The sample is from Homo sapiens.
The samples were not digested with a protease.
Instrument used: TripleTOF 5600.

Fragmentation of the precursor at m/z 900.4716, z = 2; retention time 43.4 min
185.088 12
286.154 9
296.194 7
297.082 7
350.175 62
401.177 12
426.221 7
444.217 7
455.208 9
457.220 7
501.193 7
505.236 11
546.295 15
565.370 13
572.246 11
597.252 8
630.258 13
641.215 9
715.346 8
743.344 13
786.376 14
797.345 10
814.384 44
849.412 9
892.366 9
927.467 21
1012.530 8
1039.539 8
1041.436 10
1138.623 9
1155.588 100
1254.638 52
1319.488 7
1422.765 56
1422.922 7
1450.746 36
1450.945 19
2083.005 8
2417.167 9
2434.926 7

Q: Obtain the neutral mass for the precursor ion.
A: First m/z − 1.00728, then × 2: 1798.929 Da.

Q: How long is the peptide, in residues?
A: 16 residues in total.

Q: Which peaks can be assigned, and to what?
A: {"350.175": "y3 +PSF", "546.295": "y5 +PV", "286.154": "b2 +RE", "401.177": "b3 +D", "630.258": "b5 +DN", "743.344": "b6 +I", "814.384": "b7 +A", "927.467": "b8 +I", "1155.588": "b10 +ID", "1254.638": "b11 +V", "1450.746": "b13 +PV", "797.345": "b7-NH3", "715.346": "a6", "786.376": "a7", "1422.765": "a13"}

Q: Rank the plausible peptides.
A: REDDNIAIIDVPVPSF, very high, 99%